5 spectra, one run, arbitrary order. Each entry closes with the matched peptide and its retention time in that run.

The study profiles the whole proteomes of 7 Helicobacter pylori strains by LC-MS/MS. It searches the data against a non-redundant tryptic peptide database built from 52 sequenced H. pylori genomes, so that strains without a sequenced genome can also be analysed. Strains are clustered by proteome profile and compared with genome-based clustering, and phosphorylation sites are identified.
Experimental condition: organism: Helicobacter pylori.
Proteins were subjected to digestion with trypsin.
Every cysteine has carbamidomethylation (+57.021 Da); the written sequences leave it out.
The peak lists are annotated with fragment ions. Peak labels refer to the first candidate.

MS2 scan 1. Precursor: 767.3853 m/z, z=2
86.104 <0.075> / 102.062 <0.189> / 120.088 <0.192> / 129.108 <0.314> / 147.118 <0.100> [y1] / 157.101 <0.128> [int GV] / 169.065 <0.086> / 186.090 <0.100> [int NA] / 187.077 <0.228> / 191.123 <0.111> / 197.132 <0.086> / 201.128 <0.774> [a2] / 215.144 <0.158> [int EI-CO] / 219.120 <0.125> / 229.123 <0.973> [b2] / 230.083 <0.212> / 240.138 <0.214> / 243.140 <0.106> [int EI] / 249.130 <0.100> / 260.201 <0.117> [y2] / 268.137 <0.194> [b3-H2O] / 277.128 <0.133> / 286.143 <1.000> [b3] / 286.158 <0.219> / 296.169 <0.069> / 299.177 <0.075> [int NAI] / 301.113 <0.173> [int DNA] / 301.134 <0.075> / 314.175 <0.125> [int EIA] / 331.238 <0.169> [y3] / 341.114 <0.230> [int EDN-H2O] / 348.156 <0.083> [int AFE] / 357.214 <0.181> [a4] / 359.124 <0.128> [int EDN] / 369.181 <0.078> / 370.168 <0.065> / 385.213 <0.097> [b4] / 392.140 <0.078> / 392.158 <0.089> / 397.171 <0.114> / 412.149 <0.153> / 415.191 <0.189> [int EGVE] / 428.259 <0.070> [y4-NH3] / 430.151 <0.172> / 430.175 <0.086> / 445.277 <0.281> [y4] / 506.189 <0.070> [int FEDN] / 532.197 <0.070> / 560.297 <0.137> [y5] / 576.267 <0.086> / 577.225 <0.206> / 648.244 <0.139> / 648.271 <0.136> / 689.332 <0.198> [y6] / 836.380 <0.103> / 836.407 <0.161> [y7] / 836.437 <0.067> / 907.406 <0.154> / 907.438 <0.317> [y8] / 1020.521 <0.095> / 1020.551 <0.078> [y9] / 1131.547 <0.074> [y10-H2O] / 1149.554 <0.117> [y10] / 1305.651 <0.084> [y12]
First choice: VEGVEIAFEDNAIK, 0.99
Eluted at 89.5 min

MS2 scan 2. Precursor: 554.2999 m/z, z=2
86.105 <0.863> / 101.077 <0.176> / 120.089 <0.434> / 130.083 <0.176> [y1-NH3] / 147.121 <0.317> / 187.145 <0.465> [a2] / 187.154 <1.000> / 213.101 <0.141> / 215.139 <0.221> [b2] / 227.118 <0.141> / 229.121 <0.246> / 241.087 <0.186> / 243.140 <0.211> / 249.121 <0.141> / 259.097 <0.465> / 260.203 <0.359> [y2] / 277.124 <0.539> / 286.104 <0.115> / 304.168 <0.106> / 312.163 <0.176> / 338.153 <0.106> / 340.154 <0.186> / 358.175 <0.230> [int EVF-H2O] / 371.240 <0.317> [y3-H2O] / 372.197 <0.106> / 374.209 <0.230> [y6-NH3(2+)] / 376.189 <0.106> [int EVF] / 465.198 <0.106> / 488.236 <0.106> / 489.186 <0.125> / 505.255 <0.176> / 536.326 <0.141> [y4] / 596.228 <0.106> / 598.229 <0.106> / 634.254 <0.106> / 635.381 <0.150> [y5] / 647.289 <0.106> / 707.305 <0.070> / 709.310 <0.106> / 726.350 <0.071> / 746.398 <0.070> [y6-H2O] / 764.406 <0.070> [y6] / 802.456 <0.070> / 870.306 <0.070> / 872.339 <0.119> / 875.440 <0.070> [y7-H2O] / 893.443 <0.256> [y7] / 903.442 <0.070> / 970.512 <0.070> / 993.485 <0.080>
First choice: TLEEVFEIK, 0.99
Eluted at 97.2 min

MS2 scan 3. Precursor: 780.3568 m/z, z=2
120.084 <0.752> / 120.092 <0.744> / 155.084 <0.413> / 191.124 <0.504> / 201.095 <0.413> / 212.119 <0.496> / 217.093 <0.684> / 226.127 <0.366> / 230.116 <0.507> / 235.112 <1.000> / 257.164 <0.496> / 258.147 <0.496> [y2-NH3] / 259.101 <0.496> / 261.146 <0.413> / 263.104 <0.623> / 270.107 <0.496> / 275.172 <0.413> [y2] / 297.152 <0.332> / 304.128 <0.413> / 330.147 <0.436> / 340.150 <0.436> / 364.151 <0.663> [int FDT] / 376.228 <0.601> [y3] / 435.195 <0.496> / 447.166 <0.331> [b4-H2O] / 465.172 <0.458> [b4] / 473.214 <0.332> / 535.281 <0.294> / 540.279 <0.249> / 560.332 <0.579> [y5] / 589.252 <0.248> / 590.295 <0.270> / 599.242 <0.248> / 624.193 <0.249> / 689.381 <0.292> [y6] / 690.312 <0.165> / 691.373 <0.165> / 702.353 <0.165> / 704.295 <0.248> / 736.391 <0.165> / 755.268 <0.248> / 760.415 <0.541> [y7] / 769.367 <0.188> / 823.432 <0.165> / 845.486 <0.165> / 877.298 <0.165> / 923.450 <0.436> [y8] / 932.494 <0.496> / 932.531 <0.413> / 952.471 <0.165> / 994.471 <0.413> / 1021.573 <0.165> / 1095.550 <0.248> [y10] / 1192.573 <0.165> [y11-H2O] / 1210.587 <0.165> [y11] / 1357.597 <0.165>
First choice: SDFDTAYAEALTQK, 0.99
Eluted at 79.4 min

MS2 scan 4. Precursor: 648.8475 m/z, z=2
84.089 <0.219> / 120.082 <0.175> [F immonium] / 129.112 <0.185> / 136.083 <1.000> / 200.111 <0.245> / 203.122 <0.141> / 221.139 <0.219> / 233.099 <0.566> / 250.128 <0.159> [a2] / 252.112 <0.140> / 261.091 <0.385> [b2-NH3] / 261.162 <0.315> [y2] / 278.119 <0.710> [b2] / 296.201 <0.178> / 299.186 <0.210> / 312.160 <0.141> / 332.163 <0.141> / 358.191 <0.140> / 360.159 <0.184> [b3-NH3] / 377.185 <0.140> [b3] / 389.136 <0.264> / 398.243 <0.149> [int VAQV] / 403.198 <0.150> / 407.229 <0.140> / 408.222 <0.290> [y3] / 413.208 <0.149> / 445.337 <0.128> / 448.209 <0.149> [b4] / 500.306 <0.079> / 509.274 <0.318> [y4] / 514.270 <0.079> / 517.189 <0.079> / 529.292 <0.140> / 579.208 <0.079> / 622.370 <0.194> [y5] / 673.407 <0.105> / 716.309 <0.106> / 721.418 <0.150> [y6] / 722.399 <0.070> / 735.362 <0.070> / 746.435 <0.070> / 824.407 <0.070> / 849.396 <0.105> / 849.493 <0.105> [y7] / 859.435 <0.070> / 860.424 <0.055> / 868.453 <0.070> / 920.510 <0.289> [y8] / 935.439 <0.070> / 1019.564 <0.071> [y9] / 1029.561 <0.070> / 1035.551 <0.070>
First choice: YNVAQVITFNK, 0.99
Eluted at 77.8 min

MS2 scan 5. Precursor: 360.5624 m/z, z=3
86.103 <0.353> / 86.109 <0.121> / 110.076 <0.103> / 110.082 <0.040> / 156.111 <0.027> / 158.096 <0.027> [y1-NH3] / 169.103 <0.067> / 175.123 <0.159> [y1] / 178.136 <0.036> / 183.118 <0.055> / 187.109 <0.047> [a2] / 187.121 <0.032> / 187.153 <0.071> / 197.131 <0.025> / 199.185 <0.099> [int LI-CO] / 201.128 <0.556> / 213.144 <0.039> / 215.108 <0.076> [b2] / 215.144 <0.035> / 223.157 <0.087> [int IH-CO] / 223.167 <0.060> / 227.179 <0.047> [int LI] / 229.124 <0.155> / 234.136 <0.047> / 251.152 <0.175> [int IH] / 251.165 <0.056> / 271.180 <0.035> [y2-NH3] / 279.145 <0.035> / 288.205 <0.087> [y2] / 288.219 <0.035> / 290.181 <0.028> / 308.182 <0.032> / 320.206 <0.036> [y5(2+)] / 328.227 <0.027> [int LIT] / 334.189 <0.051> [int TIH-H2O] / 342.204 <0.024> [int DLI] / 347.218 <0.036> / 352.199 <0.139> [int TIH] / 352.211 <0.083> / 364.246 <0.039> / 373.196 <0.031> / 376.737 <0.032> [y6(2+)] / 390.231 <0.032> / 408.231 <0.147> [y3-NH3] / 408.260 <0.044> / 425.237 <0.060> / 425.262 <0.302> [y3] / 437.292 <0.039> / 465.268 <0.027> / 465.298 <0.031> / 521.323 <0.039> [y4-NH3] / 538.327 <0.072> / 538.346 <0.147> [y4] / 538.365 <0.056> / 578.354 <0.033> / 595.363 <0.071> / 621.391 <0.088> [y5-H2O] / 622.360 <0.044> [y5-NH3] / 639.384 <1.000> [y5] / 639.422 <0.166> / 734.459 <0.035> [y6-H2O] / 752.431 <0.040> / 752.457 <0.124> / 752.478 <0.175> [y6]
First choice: VDLITIHLR, 0.99
Eluted at 70.8 min